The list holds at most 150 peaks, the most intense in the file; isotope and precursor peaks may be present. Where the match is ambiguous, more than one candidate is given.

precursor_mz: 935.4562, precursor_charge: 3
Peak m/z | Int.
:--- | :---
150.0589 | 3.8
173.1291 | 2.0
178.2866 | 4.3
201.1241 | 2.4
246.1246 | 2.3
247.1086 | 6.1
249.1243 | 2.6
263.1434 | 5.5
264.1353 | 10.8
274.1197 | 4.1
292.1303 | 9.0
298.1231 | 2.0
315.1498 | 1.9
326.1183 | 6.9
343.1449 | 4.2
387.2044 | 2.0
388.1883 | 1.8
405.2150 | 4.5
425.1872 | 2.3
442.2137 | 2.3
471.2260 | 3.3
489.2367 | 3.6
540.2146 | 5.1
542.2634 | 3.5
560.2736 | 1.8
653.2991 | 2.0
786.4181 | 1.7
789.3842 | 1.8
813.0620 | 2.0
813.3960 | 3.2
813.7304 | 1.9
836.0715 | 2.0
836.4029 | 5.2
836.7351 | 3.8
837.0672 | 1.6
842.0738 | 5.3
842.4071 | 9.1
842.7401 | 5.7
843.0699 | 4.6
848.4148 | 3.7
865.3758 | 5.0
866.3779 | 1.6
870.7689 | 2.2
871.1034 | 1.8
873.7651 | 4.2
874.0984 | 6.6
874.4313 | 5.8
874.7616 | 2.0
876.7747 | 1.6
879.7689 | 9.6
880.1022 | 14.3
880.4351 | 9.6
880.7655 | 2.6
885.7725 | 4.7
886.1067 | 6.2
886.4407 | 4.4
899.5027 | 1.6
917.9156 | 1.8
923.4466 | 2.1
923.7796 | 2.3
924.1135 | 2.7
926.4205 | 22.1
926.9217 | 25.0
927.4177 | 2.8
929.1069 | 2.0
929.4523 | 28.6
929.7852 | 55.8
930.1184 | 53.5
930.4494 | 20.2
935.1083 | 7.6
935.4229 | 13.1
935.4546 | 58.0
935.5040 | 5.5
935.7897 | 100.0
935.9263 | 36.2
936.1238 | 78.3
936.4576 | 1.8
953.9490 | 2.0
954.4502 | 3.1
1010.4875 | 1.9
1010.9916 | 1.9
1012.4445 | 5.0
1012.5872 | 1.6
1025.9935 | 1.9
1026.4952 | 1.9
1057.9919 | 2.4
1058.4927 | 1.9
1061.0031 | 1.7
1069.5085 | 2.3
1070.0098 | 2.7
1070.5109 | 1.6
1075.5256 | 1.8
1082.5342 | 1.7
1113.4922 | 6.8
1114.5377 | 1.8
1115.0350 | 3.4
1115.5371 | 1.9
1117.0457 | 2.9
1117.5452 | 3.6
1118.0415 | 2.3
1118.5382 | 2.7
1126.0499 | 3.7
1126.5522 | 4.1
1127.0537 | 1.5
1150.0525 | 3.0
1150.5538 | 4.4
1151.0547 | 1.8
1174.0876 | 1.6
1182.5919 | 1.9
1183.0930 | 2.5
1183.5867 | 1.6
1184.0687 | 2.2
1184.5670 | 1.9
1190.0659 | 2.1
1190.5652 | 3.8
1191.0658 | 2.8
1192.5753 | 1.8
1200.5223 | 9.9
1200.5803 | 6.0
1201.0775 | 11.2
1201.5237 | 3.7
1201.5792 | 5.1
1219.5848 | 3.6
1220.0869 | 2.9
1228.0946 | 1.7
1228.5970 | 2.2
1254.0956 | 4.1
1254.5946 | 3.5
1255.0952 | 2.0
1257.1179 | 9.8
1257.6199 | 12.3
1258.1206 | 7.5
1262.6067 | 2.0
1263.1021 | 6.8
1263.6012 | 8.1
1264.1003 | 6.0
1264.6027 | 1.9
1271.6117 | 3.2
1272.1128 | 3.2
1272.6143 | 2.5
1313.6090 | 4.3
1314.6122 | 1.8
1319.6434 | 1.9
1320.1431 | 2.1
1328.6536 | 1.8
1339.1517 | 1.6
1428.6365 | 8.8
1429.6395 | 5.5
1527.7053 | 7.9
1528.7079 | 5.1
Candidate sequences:
#1 QYITALNIIHYMHDKYSYEASLM, probability 90%
Calculated monoisotopic mass: 2803.3350 Da
Error: +4.2 ppm
Cleavages seen: 8 of 22
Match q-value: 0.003
Protein match: Formate acetyltransferase 1 (pflB, P09373)
Peptide ends: one end was not made by the enzyme
Peaks accounted for:
935.79: p+++ iso1
936.12: p+++ iso2
935.45: p+++
929.79: p-NH3+++
930.12: p-NH3+++ iso1
929.45: p-H2O+++
930.45: p-NH3+++ iso2
1257.62: y21++ iso1
1201.08: y20++ iso1
264.14: a2
1257.12: y21++
292.13: b2
1263.60: b21-NH3++ iso1
1258.12: y21++ iso2
1263.10: b21-NH3++
1264.10: b21-NH3++ iso2
1200.58: y20++
263.14: y2
1201.58: y20++ iso2
405.22: b3
1150.55: y19++ iso1
274.12: b2-H2O
150.06: y1
848.41: b14-H2O++
489.24: b4-NH3
1219.58: b20-NH3++
542.26: int(KYSY)
1115.04: y18++ iso1
1272.11: b21++ iso1
1271.61: b21++
1150.05: y19++
1220.09: b20-NH3++ iso1
1272.61: b21++ iso2
201.12: int(SL)
1057.99: y17++
1228.60: b20++ iso1
1184.07: b19-NH3++
1320.14: b22-NH3++ iso1
1262.61: b21-H2O++
387.20: b3-H2O
173.13: int(SL-CO)
1115.54: y18++ iso2
1264.60: b21-NH3++ iso3
1319.64: b22-NH3++
1184.57: b19-NH3++ iso1
1058.49: y17++ iso1
1114.54: y18++
1151.05: y19++ iso2
388.19: b3-NH3
560.27: b5-NH3
936.46: p+++ iso3
786.42: b7-H2O
1228.09: b20++
1012.59: b9-H2O
899.50: b8-H2O

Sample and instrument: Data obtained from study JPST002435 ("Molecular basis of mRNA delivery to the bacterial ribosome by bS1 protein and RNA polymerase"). Organism of origin: Escherichia coli. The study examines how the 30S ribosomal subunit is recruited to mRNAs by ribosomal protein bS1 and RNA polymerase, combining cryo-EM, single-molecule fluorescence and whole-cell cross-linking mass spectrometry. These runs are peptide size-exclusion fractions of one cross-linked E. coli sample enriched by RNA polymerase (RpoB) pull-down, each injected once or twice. Conditions of this sample: fraction: peptide SEC fraction 8. Protein cleavage by trypsin. Measured on Orbitrap Fusion Lumos (HCD).